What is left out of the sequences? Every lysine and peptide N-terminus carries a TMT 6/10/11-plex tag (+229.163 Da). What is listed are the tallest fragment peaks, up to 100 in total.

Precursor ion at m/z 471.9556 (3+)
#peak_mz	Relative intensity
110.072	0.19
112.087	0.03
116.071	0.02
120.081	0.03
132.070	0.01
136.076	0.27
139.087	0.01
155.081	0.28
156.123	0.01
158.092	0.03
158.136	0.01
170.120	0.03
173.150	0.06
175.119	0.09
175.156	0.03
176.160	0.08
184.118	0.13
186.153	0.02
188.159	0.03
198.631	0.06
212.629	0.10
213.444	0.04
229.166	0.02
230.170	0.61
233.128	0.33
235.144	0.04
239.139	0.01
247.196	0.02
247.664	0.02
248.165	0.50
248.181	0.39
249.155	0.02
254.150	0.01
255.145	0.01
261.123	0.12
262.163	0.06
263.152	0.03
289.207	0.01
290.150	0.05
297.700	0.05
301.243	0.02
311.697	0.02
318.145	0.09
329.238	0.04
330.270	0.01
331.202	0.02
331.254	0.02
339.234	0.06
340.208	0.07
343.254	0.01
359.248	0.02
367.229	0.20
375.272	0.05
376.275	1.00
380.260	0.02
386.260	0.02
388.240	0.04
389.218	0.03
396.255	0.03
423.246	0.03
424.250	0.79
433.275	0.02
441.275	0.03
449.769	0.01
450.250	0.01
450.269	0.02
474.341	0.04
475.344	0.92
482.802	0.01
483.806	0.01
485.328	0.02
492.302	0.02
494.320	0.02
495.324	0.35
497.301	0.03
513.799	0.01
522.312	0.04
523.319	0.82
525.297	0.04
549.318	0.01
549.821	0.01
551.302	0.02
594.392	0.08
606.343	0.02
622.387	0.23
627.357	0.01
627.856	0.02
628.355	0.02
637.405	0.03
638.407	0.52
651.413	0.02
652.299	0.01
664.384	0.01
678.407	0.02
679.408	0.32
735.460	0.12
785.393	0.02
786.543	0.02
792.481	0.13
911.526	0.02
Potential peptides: {"HQLVLAM[Oxidation]K": "possible"}
Ion assignments: immonium H = 110.072, b1²⁺ = 184.118, tag ion = 230.170, b2-H2O²⁺ = 239.139, a1 = 339.234, y1-NH3 = 359.248, b1 = 367.229, y1 = 376.275

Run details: Biological source: Equus caballus. The sample: strain: Warmblood; material: gluteus medius muscle; mixed groups: myofibrillar myopathy and control horses in one TMT10 set; extract: RIPA buffer protein extract, tryptic peptides. The digest was prepared with trypsin. Data were collected on Q Exactive HF.